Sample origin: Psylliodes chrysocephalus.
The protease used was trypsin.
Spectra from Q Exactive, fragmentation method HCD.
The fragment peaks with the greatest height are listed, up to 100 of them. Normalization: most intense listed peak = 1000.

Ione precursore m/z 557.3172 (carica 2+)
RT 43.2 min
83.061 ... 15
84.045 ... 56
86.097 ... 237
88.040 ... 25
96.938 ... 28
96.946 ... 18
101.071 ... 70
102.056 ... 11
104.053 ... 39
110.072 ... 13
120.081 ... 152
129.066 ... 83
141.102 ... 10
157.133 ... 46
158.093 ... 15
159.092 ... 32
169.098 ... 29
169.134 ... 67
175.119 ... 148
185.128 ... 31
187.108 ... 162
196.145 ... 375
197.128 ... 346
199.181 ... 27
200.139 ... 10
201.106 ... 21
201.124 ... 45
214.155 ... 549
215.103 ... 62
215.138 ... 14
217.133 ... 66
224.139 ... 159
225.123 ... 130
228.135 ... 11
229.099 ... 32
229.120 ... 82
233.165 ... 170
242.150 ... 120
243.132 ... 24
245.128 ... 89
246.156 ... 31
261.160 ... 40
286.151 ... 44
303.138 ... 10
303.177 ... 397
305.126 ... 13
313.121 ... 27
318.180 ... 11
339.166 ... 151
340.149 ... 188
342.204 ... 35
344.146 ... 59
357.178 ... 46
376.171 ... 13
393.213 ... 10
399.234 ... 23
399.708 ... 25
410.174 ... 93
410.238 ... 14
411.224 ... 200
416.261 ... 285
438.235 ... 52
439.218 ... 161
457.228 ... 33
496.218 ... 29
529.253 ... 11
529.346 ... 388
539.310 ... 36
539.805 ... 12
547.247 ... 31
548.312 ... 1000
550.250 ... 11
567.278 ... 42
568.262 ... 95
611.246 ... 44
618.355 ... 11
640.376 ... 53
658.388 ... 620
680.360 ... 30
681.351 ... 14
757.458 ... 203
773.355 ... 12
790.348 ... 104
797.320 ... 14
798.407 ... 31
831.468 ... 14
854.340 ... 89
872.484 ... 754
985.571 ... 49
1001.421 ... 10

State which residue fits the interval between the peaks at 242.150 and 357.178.
Measured gap 115.028 versus residue mass 115.027: a match to aspartate (D).

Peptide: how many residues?
Residues: 10.

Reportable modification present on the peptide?
No, nothing to report.

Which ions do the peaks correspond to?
{"y1+ +R": 175.12, "y2+ +A": 246.16, "y3+ +G": 303.18, "y4+ +I": 416.26, "y5+ +L": 529.35, "y6+ +E": 658.39, "y7+ +V": 757.46, "y8+ +D": 872.48, "y9+ +I": 985.57, "b2+ +QI": 242.15, "b3+ +D": 357.18, "y1-NH3+": 158.09, "y3-NH3+": 286.15, "y4-NH3+": 399.23, "y6-H2O+": 640.38, "b2-H2O+": 224.14, "b2-NH3+": 225.12, "b3-H2O+": 339.17, "b3-NH3+": 340.15, "b4-H2O+": 438.24, "b4-NH3+": 439.22, "b5-H2O+": 567.28, "b5-NH3+": 568.26, "b6-H2O+": 680.36, "b6-NH3+": 681.35, "a1+": 101.07, "a2+": 214.16, "prec-H2O++": 548.31, "int(GA)": 129.07, "int(DV-CO)": 187.11, "int(ID-CO)": 201.12, "int(DV)": 215.10, "int(EL-CO)": 215.14, "int(ID)": 229.12, "int(EL)": 243.13, "int(VEL)": 342.20, "int(DVE)": 344.15, "int(IDVE)": 457.23, "Imm-E-H2O": 84.05, "Imm-L/I": 86.10, "Imm-D": 88.04, "Imm-E": 102.06}

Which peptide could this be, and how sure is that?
{"QIDVELIGAR": "firm, 99%"}